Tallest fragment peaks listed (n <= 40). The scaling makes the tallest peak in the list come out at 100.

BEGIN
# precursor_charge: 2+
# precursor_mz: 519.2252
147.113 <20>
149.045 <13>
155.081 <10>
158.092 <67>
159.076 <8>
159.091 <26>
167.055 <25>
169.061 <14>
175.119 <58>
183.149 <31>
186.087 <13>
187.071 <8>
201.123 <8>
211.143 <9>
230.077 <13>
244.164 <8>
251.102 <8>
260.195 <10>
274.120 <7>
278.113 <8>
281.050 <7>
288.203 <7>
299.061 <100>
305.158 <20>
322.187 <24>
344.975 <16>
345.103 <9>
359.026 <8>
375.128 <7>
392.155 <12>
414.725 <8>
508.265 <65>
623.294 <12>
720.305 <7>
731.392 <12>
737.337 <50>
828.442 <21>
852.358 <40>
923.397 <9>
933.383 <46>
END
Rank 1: NADNDWFR
Assignment confidence: very high
Modifications: none
Mass error: -0.4 ppm
Intensity explained: 53%
Backbone bonds with an ion: 7 of 7
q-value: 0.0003
Source protein: Ubiquitin-fold modifier-conjugating enzyme 1 (UFC1, Q9Y3C8)
Protein's organism: Homo sapiens
Residues whose order the peaks leave open: none
Fragment matches:
| m/z | ion |
|---|---|
| 158.092 | a2 |
| 159.076 | internal AD-CO |
| 159.091 | immonium W |
| 169.061 | b2-NH3 |
| 175.119 | y1 |
| 186.087 | b2 |
| 187.071 | internal AD |
| 230.077 | internal DN |
| 305.158 | y2-NH3 |
| 322.187 | y2 |
| 345.103 | internal DND |
| 508.265 | y3 |
| 623.294 | y4 |
| 720.305 | y5-NH3 |
| 737.337 | y5 |
| 852.358 | y6 |
| 923.397 | y7 |

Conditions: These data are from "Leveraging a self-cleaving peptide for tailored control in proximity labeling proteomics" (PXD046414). Biological source: Homo sapiens. Conditions of this sample: material: cells; extract: streptavidin pull-down of biotinylated proteins. Protein cleavage by trypsin. Run on Q Exactive HF. Note that fragments of known charge are reported as if singly charged.